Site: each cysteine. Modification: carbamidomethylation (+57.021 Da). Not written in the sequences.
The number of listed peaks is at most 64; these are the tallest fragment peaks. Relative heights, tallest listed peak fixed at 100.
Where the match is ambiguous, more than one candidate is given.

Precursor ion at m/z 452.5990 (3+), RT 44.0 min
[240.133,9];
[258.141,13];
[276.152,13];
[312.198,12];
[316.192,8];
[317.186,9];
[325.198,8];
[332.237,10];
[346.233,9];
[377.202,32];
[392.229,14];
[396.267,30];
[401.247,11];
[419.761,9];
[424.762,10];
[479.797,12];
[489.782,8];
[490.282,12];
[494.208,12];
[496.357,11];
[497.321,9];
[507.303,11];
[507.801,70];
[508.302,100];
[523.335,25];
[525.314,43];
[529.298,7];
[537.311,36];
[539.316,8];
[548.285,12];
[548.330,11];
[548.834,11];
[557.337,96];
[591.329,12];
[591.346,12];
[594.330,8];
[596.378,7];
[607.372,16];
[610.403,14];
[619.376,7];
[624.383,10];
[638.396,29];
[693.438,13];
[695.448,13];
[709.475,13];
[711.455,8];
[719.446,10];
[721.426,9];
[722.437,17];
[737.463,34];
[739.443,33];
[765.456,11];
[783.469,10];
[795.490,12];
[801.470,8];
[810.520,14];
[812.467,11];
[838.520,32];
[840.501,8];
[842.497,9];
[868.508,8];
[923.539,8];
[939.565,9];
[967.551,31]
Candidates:
1) ELVGRPLTLTEK: tentative, 50%
2) EIVGRPLTLTEK: tentative, 50%
Observed mass: 1354.775 Da
Peak identities (top candidate):
y2-H2O	258.14
y2	276.15
y3	377.20
y7-H2O++	392.23
y7++	401.25
y4	490.28
y9++	507.80
b5-H2O	537.31
y10-H2O++	548.33
y10-H2O++ M+1	548.83
y10++	557.34
y5	591.33
a7	737.46
b7	765.46
y7-H2O	783.47
y7	801.47
y8-H2O	939.57

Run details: Organism: Flavobacterium johnsoniae. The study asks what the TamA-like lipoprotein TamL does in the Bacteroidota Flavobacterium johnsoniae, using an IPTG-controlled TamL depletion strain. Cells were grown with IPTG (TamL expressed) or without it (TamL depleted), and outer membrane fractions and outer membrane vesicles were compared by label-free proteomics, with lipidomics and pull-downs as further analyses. Sample details: medium: CYE medium. Proteins were proteolysed with trypsin. MS/MS acquired on timsTOF Pro.